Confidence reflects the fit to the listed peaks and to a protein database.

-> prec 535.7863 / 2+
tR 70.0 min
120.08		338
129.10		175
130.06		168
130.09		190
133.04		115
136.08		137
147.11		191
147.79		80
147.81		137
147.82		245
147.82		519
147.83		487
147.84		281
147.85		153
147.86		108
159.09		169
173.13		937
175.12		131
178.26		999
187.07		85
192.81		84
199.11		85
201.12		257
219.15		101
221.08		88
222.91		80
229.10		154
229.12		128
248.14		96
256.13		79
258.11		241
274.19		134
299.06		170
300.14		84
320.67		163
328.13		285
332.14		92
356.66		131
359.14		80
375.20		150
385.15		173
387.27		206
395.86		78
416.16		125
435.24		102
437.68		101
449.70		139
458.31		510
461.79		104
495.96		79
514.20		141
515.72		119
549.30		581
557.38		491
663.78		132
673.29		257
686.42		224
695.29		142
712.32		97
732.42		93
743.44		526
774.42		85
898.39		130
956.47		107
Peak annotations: 175.12 y1 +R; 274.19 y2 +V; 387.27 y3 +I; 458.31 y4 +A; 557.38 y5 +V; 686.42 y6 +E; 743.44 y7 +G; 328.13 b3 +C(pyrocam)IA; 385.15 b4 +G; 514.20 b5 +E; 229.10 a2; 300.14 a3; 258.11 int(AGE)
Rank 1: C(pyrocam)IAGEVAIVR
Reliability: likely

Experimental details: Experimental condition: organism: Papio (baboon). Digestion of the proteins employed trypsin. Spectra were recorded on Orbitrap Fusion Lumos using HCD fragmentation.